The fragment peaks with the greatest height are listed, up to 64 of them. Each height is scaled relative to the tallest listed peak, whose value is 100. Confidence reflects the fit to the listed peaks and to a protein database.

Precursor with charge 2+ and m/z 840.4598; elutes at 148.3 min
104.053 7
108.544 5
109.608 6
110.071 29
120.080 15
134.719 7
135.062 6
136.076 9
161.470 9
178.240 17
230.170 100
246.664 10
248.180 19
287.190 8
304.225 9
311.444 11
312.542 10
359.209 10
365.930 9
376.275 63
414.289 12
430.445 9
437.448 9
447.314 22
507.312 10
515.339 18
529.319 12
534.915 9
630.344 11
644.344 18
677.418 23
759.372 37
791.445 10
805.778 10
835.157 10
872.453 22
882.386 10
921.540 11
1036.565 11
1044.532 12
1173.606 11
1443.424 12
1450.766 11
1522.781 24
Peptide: (tmt)-GIEDDLMGLMK(tmt)
Probability: 99%
Modifications: a TMT 6/10/11-plex tag on the N-terminus and a TMT 6/10/11-plex tag on K11; Elemental formula: C67[13C]8H128N14[15N]2O22S2; Theoretical neutral mass: 1678.9040 Da; Precursor mass error: +0.6 ppm; Matched intensity: 49%; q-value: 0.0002; Protein: Serine/threonine-protein phosphatase CPPED1 (CPPED1, A0ABI7WIN5); Position in protein: 301-311
Fragment matches:
  104.053 imm(M)
  230.170 whole tag
  287.190 b1+
  376.275 y1+
  507.312 y2+
  529.319 b3+
  644.344 b4+
  677.418 y4+
  759.372 b5+
  791.445 y5-NH3+
  872.453 b6+
  921.540 y6+
  1036.565 y7+
  1173.606 b9+

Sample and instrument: The sample is from Felis catus. The sample: material: kidney cortex. For digestion, trypsin was used. The spectra were recorded on Orbitrap Fusion Lumos.